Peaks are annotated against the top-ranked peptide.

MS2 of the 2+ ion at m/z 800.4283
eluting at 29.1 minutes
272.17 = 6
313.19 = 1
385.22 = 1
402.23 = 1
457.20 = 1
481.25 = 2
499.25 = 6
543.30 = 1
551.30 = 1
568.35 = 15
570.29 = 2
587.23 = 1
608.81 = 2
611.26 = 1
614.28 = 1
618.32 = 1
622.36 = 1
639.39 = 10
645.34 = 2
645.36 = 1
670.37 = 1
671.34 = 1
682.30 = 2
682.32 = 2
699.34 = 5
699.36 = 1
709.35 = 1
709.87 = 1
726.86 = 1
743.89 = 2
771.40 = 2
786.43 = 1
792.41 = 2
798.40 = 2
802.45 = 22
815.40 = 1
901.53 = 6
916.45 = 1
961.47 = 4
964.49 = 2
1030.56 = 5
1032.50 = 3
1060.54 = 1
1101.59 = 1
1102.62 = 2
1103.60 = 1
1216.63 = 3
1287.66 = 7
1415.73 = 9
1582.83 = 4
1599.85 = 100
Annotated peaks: y2 at 272.17; b3 at 313.19; b5-H2O at 481.25; b5 at 499.25; y10²⁺ at 551.30; y5 at 568.35; b6 at 570.29; y11²⁺ at 608.81; y6-NH3 at 622.36; y6 at 639.39; b7-NH3 at 682.30; b7 at 699.34; y13-H2O²⁺ at 699.36; y14²⁺ at 743.89; b8 at 798.40; y7 at 802.45; y8 at 901.53; b9 at 961.47; y9 at 1030.56; b10 at 1032.50; y10 at 1101.59; y11 at 1216.63; y12 at 1287.66; y13 at 1415.73; p at 1599.85
Sequence: LAQADAEVYAPAKPR
How sure: confident
Molecular formula: C71H114N20O22; Calculated monoisotopic mass: 1598.8417 Da; Intensity explained: 86%; Backbone bonds with an ion: 11 of 14; Source protein: Starch-binding associating with outer membrane (SAMN05444388_102377, A0A1M5J402); Protein's organism: Flavobacterium johnsoniae; Cleavage: one end was not made by the enzyme

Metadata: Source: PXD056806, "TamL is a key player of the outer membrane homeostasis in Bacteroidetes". The sample derives from Flavobacterium johnsoniae. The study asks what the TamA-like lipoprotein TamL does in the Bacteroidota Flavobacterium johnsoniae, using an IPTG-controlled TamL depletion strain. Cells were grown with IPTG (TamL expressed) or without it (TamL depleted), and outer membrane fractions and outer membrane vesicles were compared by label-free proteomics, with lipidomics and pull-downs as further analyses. Experimental condition: medium: CYE medium. The proteins underwent trypsin digestion. Tandem mass spectra were obtained on timsTOF Pro.